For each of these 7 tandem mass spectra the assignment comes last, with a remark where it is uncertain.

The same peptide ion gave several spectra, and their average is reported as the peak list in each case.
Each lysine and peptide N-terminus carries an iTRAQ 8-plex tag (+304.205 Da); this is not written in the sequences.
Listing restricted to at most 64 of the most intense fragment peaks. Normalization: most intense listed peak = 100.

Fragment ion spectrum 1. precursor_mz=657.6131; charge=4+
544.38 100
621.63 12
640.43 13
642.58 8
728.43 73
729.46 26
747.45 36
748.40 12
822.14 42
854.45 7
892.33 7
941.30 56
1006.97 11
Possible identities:
  TNLNPSEVGDIVVGTVLAPGSQR [about even]
Annotation:
544.38 100 y5
621.63 12 n/a
640.43 13 n/a
642.58 8 n/a
728.43 73 y7
729.46 26 n/a
747.45 36 b4
748.40 12 b4 isotope
822.14 42 b13²⁺
854.45 7 n/a
892.33 7 n/a
941.30 56 y19²⁺
1006.97 11 b17²⁺

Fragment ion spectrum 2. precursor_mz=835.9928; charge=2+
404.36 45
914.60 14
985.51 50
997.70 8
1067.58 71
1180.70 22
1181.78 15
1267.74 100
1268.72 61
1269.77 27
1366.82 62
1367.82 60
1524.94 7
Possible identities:
  VSIFYTAPTLVR [highly likely]
Modifications: only the fixed ones; Formula: C72[13C]7H127N18[15N]O20; Bond coverage: 4 of 11; Species: Arabidopsis thaliana
Annotation:
404.36 45 b1
914.60 14 b5
985.51 50 n/a
997.70 8 b6-H2O
1067.58 71 y9
1180.70 22 y10
1181.78 15 y10 isotope
1267.74 100 y11
1268.72 61 y11 isotope
1269.77 27 n/a
1366.82 62 n/a
1367.82 60 n/a
1524.94 7 n/a

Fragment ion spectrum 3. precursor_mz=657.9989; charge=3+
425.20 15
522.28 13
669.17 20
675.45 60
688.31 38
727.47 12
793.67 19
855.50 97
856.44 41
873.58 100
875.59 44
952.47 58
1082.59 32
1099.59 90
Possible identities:
  EQ(deam)IFEM(ox)PTGGAAIMR [about even]
Annotation:
425.20 15 n/a
522.28 13 n/a
669.17 20 b9-H2O²⁺
675.45 60 y7
688.31 38 n/a
727.47 12 n/a
793.67 19 n/a
855.50 97 n/a
856.44 41 n/a
873.58 100 y9
875.59 44 n/a
952.47 58 b5
1082.59 32 b6-NH3
1099.59 90 b6

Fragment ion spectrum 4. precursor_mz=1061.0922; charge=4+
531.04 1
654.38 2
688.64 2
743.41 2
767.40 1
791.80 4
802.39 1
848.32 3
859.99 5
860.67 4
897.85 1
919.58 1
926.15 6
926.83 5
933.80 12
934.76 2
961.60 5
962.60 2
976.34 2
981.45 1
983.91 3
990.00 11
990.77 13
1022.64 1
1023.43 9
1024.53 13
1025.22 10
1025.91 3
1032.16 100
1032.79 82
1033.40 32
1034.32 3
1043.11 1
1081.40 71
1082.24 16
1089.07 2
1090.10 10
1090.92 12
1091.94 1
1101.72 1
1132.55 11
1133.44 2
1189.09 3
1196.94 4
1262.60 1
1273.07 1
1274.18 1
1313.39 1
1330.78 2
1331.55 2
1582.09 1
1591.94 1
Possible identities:
  FSDGHIVPDFIADFISIPN(deam)GVLPPVLKPGVDISR [almost certain]
Modifications: deamidation on N19; Formula: C184[13C]14H310N46[15N]2O54; Bond coverage: 11 of 33; Species: Arabidopsis thaliana
Annotation:
531.04 1 n/a
654.38 2 b3
688.64 2 y17³⁺
743.41 2 n/a
767.40 1 n/a
791.80 4 y12²⁺
802.39 1 n/a
848.32 3 b5
859.99 5 b13²⁺
860.67 4 n/a
897.85 1 n/a
919.58 1 n/a
926.15 6 y15²⁺
926.83 5 n/a
933.80 12 b14²⁺
934.76 2 n/a
961.60 5 b6
962.60 2 b6 isotope
976.34 2 n/a
981.45 1 n/a
983.91 3 y16²⁺
990.00 11 b15²⁺
990.77 13 y25³⁺
1022.64 1 n/a
1023.43 9 n/a
1024.53 13 b16-H2O²⁺
1025.22 10 n/a
1025.91 3 n/a
1032.16 100 y17²⁺
1032.79 82 n/a
1033.40 32 n/a
1034.32 3 n/a
1043.11 1 n/a
1081.40 71 b17-H2O²⁺
1082.24 16 n/a
1089.07 2 n/a
1090.10 10 b17²⁺
1090.92 12 n/a
1091.94 1 n/a
1101.72 1 n/a
1132.55 11 y19²⁺
1133.44 2 n/a
1189.09 3 y20²⁺
1196.94 4 y31³⁺
1262.60 1 n/a
1273.07 1 n/a
1274.18 1 n/a
1313.39 1 n/a
1330.78 2 n/a
1331.55 2 n/a
1582.09 1 n/a
1591.94 1 n/a

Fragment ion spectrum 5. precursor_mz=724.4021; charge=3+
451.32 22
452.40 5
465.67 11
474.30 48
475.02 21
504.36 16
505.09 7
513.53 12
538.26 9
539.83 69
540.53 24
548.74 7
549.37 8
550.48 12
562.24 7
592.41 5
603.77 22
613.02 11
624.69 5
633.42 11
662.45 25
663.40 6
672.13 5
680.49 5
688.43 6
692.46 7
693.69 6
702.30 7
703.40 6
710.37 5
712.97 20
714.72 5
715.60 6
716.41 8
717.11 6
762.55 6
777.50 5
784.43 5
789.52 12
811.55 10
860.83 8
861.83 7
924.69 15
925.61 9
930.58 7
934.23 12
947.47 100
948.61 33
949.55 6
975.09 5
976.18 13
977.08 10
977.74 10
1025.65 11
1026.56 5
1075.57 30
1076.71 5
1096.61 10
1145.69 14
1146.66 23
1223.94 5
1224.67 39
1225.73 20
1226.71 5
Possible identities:
  GTVASGFTAQPNGEVK [almost certain]
Modifications: only the fixed ones; Formula: C81[13C]14H155N25[15N]2O30; Bond coverage: 9 of 15; Species: Arabidopsis thaliana
Annotation:
451.32 22 y1
452.40 5 y1 isotope
465.67 11 n/a
474.30 48 y6²⁺
475.02 21 n/a
504.36 16 b8-H2O²⁺
505.09 7 n/a
513.53 12 b8²⁺
538.26 9 y7²⁺
539.83 69 b9-H2O²⁺
540.53 24 n/a
548.74 7 n/a
549.37 8 n/a
550.48 12 y2
562.24 7 b3
592.41 5 n/a
603.77 22 n/a
613.02 11 b10²⁺
624.69 5 n/a
633.42 11 b4
662.45 25 y3-NH3
663.40 6 y3-NH3 isotope
672.13 5 n/a
680.49 5 n/a
688.43 6 n/a
692.46 7 n/a
693.69 6 n/a
702.30 7 n/a
703.40 6 n/a
710.37 5 n/a
712.97 20 n/a
714.72 5 n/a
715.60 6 n/a
716.41 8 n/a
717.11 6 n/a
762.55 6 n/a
777.50 5 b6
784.43 5 n/a
789.52 12 n/a
811.55 10 b14²⁺
860.83 8 n/a
861.83 7 n/a
924.69 15 b7
925.61 9 b7 isotope
930.58 7 y6-NH3
934.23 12 n/a
947.47 100 y6
948.61 33 y6 isotope
949.55 6 n/a
975.09 5 n/a
976.18 13 n/a
977.08 10 n/a
977.74 10 n/a
1025.65 11 b8
1026.56 5 b8 isotope
1075.57 30 y7
1076.71 5 y7 isotope
1096.61 10 b9
1145.69 14 n/a
1146.66 23 y8
1223.94 5 n/a
1224.67 39 b10
1225.73 20 b10 isotope
1226.71 5 n/a

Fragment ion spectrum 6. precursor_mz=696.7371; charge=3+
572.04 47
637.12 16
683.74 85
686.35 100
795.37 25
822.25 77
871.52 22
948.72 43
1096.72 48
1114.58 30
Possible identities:
  AATLAELPAGSVVGTASLR [about even]
Annotation:
572.04 47 b9²⁺
637.12 16 n/a
683.74 85 n/a
686.35 100 y7-NH3
795.37 25 n/a
822.25 77 b15²⁺
871.52 22 y9-H2O
948.72 43 b18-H2O²⁺
1096.72 48 n/a
1114.58 30 y12

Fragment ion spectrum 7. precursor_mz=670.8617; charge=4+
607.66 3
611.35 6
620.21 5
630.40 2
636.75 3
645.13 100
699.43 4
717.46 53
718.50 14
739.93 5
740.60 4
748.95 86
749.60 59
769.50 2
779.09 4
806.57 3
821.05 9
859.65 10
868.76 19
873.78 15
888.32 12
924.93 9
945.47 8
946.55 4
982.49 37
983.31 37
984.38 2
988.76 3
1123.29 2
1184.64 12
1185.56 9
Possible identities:
  AVTETEEKPAALDPSSEAAR [highly likely]
Modifications: only the fixed ones; Formula: C100[13C]14H190N30[15N]2O41; Bond coverage: 8 of 19; Species: Arabidopsis thaliana
Annotation:
607.66 3 n/a
611.35 6 n/a
620.21 5 y6
630.40 2 n/a
636.75 3 n/a
645.13 100 n/a
699.43 4 y7-H2O
717.46 53 y7
718.50 14 y7 isotope
739.93 5 n/a
740.60 4 n/a
748.95 86 b8²⁺
749.60 59 n/a
769.50 2 n/a
779.09 4 n/a
806.57 3 b5
821.05 9 n/a
859.65 10 b11-H2O²⁺
868.76 19 b11²⁺
873.78 15 y14²⁺
888.32 12 n/a
924.93 9 b12²⁺
945.47 8 y9
946.55 4 y9 isotope
982.49 37 b13²⁺
983.31 37 n/a
984.38 2 n/a
988.76 3 y16²⁺
1123.29 2 n/a
1184.64 12 y12
1185.56 9 y12 isotope

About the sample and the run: Source species: Arabidopsis thaliana. Fragmentation mode: CID. MS2 resolution: low (0.5 m/z tolerance).